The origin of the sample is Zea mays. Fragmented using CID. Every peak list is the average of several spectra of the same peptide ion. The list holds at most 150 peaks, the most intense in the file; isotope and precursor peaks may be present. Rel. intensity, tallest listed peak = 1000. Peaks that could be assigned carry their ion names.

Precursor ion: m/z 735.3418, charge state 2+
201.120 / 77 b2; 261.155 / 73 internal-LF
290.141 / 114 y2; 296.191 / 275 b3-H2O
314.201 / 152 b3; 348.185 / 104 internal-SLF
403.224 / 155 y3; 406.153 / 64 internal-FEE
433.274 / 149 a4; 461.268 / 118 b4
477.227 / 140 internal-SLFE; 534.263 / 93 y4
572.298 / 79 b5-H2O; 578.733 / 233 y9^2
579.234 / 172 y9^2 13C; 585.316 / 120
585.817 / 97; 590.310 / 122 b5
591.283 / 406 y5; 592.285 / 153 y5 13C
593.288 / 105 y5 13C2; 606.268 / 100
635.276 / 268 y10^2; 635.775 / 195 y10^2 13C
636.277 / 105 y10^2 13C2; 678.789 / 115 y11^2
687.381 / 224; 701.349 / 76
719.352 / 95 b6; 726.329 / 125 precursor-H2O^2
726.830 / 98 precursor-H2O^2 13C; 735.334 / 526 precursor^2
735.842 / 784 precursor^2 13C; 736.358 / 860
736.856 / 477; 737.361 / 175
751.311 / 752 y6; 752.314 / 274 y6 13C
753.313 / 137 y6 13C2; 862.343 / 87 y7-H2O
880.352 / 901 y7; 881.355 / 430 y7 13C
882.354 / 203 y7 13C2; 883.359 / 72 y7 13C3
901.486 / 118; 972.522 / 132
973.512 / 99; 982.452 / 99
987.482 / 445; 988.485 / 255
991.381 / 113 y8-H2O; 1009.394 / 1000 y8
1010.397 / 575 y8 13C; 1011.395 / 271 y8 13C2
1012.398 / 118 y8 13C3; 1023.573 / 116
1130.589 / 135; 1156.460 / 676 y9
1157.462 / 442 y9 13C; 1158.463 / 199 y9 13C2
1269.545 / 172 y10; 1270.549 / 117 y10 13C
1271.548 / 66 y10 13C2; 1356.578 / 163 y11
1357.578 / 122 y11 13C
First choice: ISLFEEC[+57.0215]GMLDR (prob. 0.99)
Mods: carbamidomethylation on C7
Formula: C62H100N16O21S2
Monoisotopic mass: 1468.6690 Da